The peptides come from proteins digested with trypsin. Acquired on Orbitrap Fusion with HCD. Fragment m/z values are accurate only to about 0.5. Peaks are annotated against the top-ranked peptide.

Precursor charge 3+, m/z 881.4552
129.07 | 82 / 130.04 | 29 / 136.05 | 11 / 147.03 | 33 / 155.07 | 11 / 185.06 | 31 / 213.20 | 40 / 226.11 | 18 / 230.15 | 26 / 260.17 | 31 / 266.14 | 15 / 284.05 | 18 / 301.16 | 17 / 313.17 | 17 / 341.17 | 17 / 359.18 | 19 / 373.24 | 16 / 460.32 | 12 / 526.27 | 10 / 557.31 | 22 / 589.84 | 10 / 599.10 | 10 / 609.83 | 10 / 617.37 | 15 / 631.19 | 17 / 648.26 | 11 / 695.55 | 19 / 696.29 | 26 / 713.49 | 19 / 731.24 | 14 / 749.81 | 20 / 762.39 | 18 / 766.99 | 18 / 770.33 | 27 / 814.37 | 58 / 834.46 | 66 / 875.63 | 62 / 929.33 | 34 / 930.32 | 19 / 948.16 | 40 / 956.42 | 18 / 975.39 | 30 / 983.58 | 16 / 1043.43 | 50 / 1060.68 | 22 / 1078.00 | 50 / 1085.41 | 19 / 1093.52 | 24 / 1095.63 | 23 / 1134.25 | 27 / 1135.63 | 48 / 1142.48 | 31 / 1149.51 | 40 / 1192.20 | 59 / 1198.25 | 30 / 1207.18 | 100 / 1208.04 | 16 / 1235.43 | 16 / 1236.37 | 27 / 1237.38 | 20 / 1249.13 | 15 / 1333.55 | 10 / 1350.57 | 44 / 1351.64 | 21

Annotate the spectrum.
- y1 +K, 147.03
- y2 +L, 260.17
- y3 +L, 373.24
- y5 +IA, 557.31
- y15²⁺, 834.46
- y19²⁺, 1078.00
- y20²⁺ +E, 1142.48
- y21²⁺ +E, 1207.18
- b2 +TK, 230.15
- b3 +E, 359.18
- b5 +EE, 617.37
- b6 +N, 731.24
- b8 +ED, 975.39
- b18²⁺, 1043.43
- b18³⁺, 696.29
- b20²⁺ +IA, 1135.63
- b21²⁺ +L, 1192.20
- b22²⁺ +L, 1249.13
- y1-H2O, 129.07
- b3-H2O, 341.17
- b9-H2O, 1085.41
- b11-H2O²⁺, 648.26
- a4, 460.32
- y17²⁺ or y9-NH3, 956.42
- p-H2O³⁺, 875.63

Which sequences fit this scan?
TKEEENEDKPIRSLDEGDIALLK (0.99)